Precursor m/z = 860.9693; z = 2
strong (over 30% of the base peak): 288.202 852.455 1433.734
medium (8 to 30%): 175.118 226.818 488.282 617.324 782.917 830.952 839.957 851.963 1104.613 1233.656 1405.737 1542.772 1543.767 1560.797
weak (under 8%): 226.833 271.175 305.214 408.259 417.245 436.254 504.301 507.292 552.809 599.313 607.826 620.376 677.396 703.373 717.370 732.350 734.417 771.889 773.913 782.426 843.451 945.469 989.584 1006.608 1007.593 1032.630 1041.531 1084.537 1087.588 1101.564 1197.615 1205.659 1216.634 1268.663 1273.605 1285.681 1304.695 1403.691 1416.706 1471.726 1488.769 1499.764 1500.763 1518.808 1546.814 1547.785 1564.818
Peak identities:
175.12: y1 +R
288.20: y2 +I
417.25: y3 +E
488.28: y4 +A
617.32: y5 +E
732.35: y6 +D
1101.56: y10
607.83: y11++ +L
1285.68: y12 +A
436.25: b1 +(+304.21)-M
507.29: b2 +A
620.38: b3 +L
677.40: b4 +G
734.42: b5 +G
989.58: b7 +VR
1104.61: b8 +D
552.81: b8++
1233.66: b9 +E
1304.70: b10 +A
1433.73: b11 +E
717.37: b11++
1546.81: b12 +I
773.91: b12++
271.18: y2-NH3
599.31: y5-H2O
1084.54: y10-NH3
1197.62: y11-NH3
1268.66: y12-NH3
1087.59: b8-NH3
1216.63: b9-NH3
1416.71: b11-NH3
408.26: a1
1205.66: a9
1405.74: a11
851.96: prec-H2O++
852.46: prec-NH3++
305.21: intact tag
Proposed peptides: {"(+304.21)-MALGGVRDEAEIR": 0.99}
Elemental formula: C66[13C]7H126N20[15N]2O23S; Calculated mass: 1719.9262 Da; Intensity explained: 70%; Bonds covered: 11 of 12

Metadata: Digest: trypsin. Instrument = Orbitrap Fusion Lumos.